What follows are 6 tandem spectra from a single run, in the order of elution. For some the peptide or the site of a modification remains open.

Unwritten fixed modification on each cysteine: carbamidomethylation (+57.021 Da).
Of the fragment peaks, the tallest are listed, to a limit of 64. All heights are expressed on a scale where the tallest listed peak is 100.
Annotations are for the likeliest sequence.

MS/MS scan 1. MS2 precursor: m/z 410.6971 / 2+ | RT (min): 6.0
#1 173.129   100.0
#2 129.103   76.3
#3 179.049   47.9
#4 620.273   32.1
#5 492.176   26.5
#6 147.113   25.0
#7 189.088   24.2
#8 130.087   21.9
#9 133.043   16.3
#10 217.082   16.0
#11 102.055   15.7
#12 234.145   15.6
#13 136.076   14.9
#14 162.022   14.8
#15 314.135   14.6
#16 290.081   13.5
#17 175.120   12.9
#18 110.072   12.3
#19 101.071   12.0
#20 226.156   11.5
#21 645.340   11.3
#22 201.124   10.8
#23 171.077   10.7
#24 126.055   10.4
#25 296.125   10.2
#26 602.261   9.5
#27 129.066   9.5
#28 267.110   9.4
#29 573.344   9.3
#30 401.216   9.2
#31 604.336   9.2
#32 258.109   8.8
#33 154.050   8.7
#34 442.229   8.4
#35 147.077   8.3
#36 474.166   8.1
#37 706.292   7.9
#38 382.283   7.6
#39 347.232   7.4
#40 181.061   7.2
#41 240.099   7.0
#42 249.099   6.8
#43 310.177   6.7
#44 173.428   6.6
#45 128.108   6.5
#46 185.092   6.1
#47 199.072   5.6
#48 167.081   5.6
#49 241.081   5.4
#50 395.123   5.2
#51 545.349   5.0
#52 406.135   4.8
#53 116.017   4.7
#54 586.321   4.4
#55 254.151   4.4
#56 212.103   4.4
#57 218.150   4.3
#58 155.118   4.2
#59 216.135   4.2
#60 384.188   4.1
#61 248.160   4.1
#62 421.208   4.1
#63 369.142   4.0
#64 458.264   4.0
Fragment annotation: no ion series assigned
Proposed peptide: unassigned

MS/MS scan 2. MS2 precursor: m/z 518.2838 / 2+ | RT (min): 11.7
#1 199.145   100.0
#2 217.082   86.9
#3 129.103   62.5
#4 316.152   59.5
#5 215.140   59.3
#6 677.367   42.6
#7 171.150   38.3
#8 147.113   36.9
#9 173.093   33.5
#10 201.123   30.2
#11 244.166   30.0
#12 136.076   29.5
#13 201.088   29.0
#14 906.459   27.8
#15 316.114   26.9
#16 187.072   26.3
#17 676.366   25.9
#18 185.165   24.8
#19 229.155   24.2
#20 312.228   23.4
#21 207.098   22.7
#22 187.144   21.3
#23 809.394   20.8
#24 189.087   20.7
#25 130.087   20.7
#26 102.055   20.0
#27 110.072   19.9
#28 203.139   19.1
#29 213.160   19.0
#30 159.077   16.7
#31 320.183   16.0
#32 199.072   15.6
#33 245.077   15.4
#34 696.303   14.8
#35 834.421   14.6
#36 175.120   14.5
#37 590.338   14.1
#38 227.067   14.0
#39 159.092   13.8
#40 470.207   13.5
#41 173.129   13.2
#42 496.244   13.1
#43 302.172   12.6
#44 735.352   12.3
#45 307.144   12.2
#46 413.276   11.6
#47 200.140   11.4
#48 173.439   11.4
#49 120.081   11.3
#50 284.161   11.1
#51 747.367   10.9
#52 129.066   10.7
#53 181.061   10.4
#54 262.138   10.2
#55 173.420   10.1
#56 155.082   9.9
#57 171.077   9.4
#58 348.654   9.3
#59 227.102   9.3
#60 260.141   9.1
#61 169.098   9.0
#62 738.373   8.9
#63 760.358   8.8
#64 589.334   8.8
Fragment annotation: 147.113 is y1, 262.138 is y2, 496.244 is y4, 738.373 is y6, 809.394 is y7, 906.459 is y8, 129.103 is y1-H2O, 130.087 is y1-NH3, 102.055 is imm E, 120.081 is imm F
Proposed peptide: KPALEFSDK via the M+1 peak [strong]
Elemental formula: C47H75N11O15 | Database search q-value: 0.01

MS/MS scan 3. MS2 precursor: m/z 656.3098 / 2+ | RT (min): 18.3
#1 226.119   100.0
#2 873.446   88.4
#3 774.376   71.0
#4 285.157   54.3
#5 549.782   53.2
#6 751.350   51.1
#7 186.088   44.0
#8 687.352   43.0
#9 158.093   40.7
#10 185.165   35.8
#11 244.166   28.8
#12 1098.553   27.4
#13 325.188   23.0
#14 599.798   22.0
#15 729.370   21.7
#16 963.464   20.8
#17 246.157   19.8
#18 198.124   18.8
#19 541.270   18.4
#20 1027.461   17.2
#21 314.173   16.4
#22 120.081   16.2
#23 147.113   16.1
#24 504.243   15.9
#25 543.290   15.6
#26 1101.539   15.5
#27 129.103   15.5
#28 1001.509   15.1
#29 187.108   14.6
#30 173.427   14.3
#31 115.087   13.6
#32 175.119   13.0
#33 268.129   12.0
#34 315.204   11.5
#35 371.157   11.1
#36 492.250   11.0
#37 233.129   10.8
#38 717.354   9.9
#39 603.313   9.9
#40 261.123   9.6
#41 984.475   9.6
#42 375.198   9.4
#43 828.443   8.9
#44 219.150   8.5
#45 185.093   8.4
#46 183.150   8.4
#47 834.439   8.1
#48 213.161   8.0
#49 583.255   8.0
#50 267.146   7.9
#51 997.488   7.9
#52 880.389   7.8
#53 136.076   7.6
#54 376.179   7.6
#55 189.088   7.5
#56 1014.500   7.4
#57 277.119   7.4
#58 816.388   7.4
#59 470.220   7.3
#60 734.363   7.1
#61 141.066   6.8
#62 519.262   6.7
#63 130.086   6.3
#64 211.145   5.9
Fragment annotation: 147.113 is y1, 583.255 is y5, 751.350 is y7, 376.179 is y7^2, 880.389 is y8, 1027.461 is y9, 186.088 is b2, 285.157 is b3, 816.388 is b8, 129.103 is y1-H2O, 130.086 is y1-NH3, 519.262 is y5-CH4SO, 687.352 is y7-CH4SO, 963.464 is y9-CH4SO, 267.146 is b3-H2O, 268.129 is b3-NH3, 158.093 is a2, 120.081 is imm F
Proposed peptide: NAVFEPASM(+15.99)MAK [weak]; or NAVFEPASMM(+15.99)AK [weak]
The fragments leave the site open.

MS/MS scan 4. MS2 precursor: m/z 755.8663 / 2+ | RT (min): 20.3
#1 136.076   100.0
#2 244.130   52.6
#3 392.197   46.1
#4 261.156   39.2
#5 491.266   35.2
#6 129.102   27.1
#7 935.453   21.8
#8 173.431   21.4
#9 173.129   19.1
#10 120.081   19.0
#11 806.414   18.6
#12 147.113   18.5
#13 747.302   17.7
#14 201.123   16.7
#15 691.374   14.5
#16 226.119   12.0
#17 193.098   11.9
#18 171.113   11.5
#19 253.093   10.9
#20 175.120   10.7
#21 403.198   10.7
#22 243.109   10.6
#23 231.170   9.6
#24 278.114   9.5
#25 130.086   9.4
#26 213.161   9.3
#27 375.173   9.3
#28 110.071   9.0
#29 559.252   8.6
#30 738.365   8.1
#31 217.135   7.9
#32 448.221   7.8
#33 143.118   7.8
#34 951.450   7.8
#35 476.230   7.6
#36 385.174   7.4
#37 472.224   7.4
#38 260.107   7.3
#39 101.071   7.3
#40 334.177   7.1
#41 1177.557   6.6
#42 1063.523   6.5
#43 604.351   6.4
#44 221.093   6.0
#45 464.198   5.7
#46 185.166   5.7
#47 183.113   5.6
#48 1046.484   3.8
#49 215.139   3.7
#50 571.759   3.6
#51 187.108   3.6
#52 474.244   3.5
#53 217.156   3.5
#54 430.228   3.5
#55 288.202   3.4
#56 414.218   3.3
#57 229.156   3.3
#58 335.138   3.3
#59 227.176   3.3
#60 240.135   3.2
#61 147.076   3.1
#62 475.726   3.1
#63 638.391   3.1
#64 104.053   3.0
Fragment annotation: 147.113 is y1, 261.156 is y2, 392.197 is y3, 491.266 is y4, 604.351 is y5, 806.414 is y7, 935.453 is y8, 1063.523 is y9, 1177.557 is y10, 171.113 is b2, 334.177 is b3, 448.221 is b4, 129.102 is y1-H2O, 130.086 is y1-NH3, 244.130 is y2-NH3, 375.173 is y3-NH3, 474.244 is y4-NH3, 1046.484 is y9-NH3, 559.252 is b5-NH3, 143.118 is a2, 173.129 is internal SI-CO, 183.113 is internal SI-H2O, 185.166 is internal IV-CO, 193.098 is internal GY-CO, 201.123 is internal SI, 213.161 is internal IV, 221.093 is internal GY, 243.109 is internal NQ, 278.114 is internal YN, 335.138 is internal GYN, 101.071 is imm Q, 104.053 is imm M, 136.076 is imm Y
Proposed peptide: LGYNQEDSIVMNK [very strong]
Elemental formula: C64H103N17O23S | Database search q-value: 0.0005 | Peptide ends: one end was not made by the enzyme

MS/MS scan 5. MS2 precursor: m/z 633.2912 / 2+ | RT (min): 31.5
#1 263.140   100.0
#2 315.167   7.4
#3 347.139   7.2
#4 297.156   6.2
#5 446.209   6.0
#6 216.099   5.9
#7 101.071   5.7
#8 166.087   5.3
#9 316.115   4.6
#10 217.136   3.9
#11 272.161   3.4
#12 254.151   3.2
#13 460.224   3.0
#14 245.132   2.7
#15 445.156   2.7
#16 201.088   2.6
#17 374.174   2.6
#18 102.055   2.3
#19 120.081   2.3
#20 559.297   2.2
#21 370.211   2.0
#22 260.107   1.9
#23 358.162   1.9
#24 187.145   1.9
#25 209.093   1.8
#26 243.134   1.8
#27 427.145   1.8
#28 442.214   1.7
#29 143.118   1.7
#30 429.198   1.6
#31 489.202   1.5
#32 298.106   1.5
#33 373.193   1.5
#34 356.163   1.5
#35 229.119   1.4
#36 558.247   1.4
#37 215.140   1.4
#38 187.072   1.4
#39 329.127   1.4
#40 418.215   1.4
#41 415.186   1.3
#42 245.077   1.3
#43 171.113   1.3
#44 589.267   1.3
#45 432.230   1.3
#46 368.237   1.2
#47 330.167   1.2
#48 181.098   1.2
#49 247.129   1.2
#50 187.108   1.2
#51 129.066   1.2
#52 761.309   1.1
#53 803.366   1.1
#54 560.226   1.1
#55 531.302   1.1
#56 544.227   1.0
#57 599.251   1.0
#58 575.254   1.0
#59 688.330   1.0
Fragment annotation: 166.087 is y1, 263.140 is y2, 187.108 is b2, 315.167 is b3, 446.209 is b4, 559.297 is b5, 688.330 is b6, 803.366 is b7, 374.174 is y3-H2O, 297.156 is b3-H2O, 418.215 is a4, 187.072 is internal DA, 201.088 is internal AE, 215.140 is internal IE-CO, 216.099 is internal SQ, 217.136 is internal MI-CO, 243.134 is internal IE, 245.077 is internal ED, 245.132 is internal MI, 260.107 is internal QM, 298.106 is internal EDA-H2O, 316.115 is internal EDA, 329.127 is internal SQM-H2O, 347.139 is internal SQM, 358.162 is internal IED, 373.193 is internal QMI, 429.198 is internal IEDA, 445.156 is internal EDAE, 460.224 is internal SQMI, 489.202 is internal MIED, 101.071 is imm Q, 102.055 is imm E, 120.081 is imm F
Proposed peptide: VSQMIEDAEPF [very strong]
Elemental formula: C55H84N12O20S | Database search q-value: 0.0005 | Peptide ends: one end was not made by the enzyme

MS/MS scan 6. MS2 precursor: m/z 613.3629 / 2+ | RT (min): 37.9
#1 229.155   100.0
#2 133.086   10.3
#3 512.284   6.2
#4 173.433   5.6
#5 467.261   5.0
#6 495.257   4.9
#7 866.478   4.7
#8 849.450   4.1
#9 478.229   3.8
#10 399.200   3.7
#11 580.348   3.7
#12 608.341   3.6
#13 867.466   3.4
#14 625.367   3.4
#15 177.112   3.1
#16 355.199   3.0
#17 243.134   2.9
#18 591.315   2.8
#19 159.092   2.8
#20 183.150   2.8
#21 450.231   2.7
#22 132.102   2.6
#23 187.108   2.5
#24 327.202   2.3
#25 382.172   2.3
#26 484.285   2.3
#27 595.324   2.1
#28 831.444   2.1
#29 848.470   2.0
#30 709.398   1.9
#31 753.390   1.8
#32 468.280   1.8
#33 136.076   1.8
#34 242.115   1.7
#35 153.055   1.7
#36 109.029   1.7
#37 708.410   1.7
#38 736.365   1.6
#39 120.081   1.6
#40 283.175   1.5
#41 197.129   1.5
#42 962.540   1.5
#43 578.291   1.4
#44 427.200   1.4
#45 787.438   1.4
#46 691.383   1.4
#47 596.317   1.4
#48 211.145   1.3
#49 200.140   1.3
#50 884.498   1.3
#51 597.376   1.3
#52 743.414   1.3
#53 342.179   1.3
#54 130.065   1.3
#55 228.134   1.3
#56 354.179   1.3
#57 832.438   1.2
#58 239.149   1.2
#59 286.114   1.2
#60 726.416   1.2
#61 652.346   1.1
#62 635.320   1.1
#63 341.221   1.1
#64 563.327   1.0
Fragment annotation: 132.102 is y1, 229.155 is y2, 399.200 is b4, 512.284 is b5, 625.367 is b6, 726.416 is b7, 211.145 is y2-H2O, 382.172 is b4-NH3, 495.257 is b5-NH3, 608.341 is b6-NH3, 708.410 is b7-H2O, 866.478 is b9-H2O, 867.466 is b9-NH3, 484.285 is a5, 597.376 is a6, 200.140 is internal NL-CO, 228.134 is internal NL, 286.114 is internal GNN, 341.221 is internal NLL, 342.179 is internal NNL
Proposed peptide: LGNNLLTGTIPL [very strong]
Elemental formula: C55H96N14O17 | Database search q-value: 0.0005 | Peptide ends: one end was not made by the enzyme

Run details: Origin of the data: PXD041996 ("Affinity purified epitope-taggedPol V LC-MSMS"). The sample material stems from Arabidopsis thaliana. The sample: strain: T87 cell line; material: cultured cells; genotype: stably expressing 3xFLAG-10xHis-NRPE1 and GFP; extract: anti-FLAG affinity purified Pol V complex; medium: JPL3 medium. Proteins were digested with trypsin. Fragment spectra were generated by HCD and measured on Q Exactive.